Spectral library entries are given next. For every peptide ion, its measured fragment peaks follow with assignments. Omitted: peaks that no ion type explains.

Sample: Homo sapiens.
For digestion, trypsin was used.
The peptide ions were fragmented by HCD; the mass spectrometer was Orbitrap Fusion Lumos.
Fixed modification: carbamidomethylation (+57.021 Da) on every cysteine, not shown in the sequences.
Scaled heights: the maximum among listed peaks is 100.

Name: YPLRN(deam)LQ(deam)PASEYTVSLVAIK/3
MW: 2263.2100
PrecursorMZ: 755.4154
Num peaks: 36
129.103 34 y1-H2O
130.087 13 y1-NH3
136.076 100 Y immonium
141.103 19 internal-PA-CO
147.113 25 y1
169.098 24 internal-PA
173.129 14 internal-TV-CO
183.150 14 internal-PL-CO
199.072 10 internal-SE-H2O
201.124 18 internal-TV
211.145 10 internal-PL
217.083 15 internal-SE
238.119 16 internal-PAS-H2O
247.108 9 internal-YT-H2O
256.130 17 internal-PAS
260.197 15 y2
265.119 10 internal-YT
300.193 12 internal-VSL
331.235 25 y3
371.229 15 internal-SLVA
430.303 17 y4
492.762 10 b8 2+
543.388 10 y5
630.421 40 y6
645.337 37 b5
724.404 22 internal-PLRN(deam)LQ(deam)
729.489 29 y7
758.423 20 b6
830.538 37 y8
859.471 20 a7
887.466 85 b7
993.602 25 y9
1027.562 10 a9
1055.558 13 b9
1209.676 12 y11
1271.634 18 b11
Estimated confidence: 98%